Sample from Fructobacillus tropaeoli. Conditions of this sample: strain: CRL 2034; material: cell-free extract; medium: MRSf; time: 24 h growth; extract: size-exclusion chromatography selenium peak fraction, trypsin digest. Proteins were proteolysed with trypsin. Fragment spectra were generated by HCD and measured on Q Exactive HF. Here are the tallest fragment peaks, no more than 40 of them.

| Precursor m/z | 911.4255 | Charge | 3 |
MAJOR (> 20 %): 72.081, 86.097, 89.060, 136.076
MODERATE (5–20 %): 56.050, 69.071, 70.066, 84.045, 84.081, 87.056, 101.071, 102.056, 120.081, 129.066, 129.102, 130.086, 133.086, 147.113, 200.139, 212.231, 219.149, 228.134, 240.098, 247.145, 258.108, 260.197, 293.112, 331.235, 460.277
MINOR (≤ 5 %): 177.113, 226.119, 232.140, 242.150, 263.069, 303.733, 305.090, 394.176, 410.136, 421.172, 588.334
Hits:
- VFM[Oxidation]DTETYEQINISDDNLQEALK - 0.90
Modified residues: oxidation on M3
Elemental formula: C117H182N28O45S
Calculated mass: 2731.2535 Da
Backbone bonds with an ion: 7 of 22
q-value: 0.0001
Protein match: Elongation factor P (efp, A0A3F3H0B9)
Residues: 82-104
Protein's organism: Fructobacillus tropaeoli
Precursor neutral mass: 2731.255 Da
Order not fixed by the main ion series: V1-F2, D4-L18
Labelled peaks: V immonium = 72.081; E-H2O immonium = 84.045; K-NH3 immonium = 84.081; L/I immonium = 86.097; N immonium = 87.056; Q immonium = 101.071; E immonium = 102.056; F immonium = 120.081; y1-H2O = 129.102; y1-NH3 = 130.086; Y immonium = 136.076; y1 = 147.113; internal-IN-CO = 200.139; a2 = 219.149; internal-IN = 228.134; internal-EQ-H2O = 240.098; internal-QI = 242.150; b2 = 247.145; internal-EQ = 258.108; y2 = 260.197; internal-M[Oxidation]D = 263.069; internal-YE = 293.112; y3 = 331.235; b3 = 394.176; internal-FM[Oxidation]D = 410.136; internal-YEQ = 421.172; y4 = 460.277; y5 = 588.334